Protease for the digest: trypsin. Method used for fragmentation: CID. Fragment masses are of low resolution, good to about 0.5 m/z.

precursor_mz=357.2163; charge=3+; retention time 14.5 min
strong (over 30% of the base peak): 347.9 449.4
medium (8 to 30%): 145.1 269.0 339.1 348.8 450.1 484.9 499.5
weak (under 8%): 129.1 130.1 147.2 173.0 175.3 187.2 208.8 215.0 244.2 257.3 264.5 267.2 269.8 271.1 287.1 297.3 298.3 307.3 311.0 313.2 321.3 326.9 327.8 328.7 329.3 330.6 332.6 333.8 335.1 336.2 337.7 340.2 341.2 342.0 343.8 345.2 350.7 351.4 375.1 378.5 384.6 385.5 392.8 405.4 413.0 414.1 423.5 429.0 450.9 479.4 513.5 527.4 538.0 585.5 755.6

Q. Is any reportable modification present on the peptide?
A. No reportable modification.

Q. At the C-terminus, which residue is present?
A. Lysine (K)

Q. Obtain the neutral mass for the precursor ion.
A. That works out to 1068.627 Da: (m/z − 1.00728) × 3.

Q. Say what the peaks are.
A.
a2: 145.1
y1: 147.2
b2: 173.0
p-H2O 3+: 351.4
y6 2+: 378.5
y8 2+: 449.4
y9 2+: 484.9
y4-H2O: 527.4

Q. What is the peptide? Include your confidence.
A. TAAAPIERIK
Est. probability: 99%
Lower-ranked matches: -

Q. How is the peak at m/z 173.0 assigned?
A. m/z 173.0 = b2; the first 2 residues (TA), charge 1+.